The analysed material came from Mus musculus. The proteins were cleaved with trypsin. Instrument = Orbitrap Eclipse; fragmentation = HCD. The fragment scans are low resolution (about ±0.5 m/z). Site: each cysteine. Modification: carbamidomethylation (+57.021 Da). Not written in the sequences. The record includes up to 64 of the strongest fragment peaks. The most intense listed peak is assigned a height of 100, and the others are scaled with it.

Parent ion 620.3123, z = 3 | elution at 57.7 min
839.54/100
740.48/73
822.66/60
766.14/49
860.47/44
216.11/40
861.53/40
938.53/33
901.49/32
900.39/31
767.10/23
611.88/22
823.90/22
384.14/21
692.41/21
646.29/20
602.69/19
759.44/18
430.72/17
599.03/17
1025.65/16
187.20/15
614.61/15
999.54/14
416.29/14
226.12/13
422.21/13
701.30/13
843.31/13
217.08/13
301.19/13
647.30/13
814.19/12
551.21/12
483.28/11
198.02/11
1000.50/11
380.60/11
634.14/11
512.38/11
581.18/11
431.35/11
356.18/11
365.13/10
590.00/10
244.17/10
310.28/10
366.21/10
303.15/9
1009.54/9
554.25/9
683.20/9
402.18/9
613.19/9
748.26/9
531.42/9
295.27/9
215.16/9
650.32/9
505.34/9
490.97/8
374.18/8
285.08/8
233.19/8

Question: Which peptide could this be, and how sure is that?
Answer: HGGLFSEDGVTLDDIRK
Estimated probability: 99%

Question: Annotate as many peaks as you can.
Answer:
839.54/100 ?
740.48/73 ?
822.66/60 ?
766.14/49 ?
860.47/44 y7
216.11/40 ?
861.53/40 ?
938.53/33 ?
901.49/32 ?
900.39/31 b9
767.10/23 ?
611.88/22 ?
823.90/22 ?
384.14/21 ?
692.41/21 ?
646.29/20 y5
602.69/19 ?
759.44/18 y6
430.72/17 y7++
599.03/17 ?
1025.65/16 ?
187.20/15 ?
614.61/15 precursor-H2O+++
999.54/14 b10 or y9-NH3
416.29/14 y3
226.12/13 ?
422.21/13 b8++
701.30/13 ?
843.31/13 b8
217.08/13 ?
301.19/13 ?
647.30/13 ?
814.19/12 ?
551.21/12 b11++
483.28/11 ?
198.02/11 ?
1000.50/11 ?
380.60/11 ?
634.14/11 ?
512.38/11 ?
581.18/11 ?
431.35/11 ?
356.18/11 ?
365.13/10 b4 or b7++
590.00/10 ?
244.17/10 ?
310.28/10 ?
366.21/10 ?
303.15/9 y2
1009.54/9 ?
554.25/9 ?
683.20/9 ?
402.18/9 ?
613.19/9 ?
748.26/9 ?
531.42/9 y4
295.27/9 ?
215.16/9 ?
650.32/9 ?
505.34/9 ?
490.97/8 ?
374.18/8 ?
285.08/8 ?
233.19/8 ?

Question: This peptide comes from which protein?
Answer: Serine/threonine-protein phosphatase 5 (Ppp5c, Q60676), residues 352 to 368.